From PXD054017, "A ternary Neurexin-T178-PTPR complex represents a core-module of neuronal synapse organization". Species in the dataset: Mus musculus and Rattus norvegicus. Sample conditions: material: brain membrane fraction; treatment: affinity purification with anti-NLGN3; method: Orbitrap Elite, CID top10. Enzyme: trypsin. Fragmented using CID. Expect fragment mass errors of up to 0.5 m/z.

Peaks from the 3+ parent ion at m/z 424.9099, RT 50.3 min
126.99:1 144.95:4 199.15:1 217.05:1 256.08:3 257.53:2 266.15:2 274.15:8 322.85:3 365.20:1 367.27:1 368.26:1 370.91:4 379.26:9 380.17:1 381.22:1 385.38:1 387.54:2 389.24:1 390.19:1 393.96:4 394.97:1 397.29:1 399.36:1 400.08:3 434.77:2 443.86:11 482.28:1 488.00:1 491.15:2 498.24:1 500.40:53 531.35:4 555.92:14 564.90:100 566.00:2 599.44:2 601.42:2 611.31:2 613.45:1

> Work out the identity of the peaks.
564.90 is y9++, 500.40 is y8++ or b9++, 555.92 is y9-H2O++, 443.86 is y7++, 379.26 is y6++, 531.35 is y4, 144.95 is b2, 322.85 is y5++, 434.77 is y7-H2O++, 266.15 is y4++, 599.44 is y10-H2O++

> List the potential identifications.
GSELELLKEVR
Probability: 0.99